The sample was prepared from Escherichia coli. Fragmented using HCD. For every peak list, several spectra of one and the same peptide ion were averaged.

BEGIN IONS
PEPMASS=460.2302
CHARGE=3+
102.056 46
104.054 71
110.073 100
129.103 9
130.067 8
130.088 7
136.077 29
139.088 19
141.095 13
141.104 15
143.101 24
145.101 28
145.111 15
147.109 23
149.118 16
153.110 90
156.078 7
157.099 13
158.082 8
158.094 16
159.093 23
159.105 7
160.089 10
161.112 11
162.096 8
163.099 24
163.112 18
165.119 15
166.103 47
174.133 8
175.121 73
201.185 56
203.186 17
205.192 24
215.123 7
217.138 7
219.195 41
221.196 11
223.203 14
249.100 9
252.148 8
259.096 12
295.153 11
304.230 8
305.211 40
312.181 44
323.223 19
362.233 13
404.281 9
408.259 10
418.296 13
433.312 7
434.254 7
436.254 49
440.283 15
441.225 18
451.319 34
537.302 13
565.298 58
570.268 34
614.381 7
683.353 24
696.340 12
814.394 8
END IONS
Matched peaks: imm(E) (102.056); imm(M) (104.054); imm(H) (110.073); y1-NH3 (158.094); y1 (175.121); y2-NH3 (295.153); intact tag (305.211); y2 (312.181); a1 (408.259); b1 (436.254); y3 (441.225); a2 (537.302); b2 (565.298); y4 (570.268); y5 (683.353); b3 (696.340); y6 (814.394)
Proposed peptide: [iTRAQ8plex]-MEMLEEHR
How sure: 0.99
Formula: C50[13C]7H95N16[15N]O18S2 | Calculated mass: 1377.6688 Da | Bonds covered: 7 of 7 | Protein: S-formylglutathione hydrolase YeiG (yeiG, P33018) | Residues: 1-8 | Protein's organism: Escherichia coli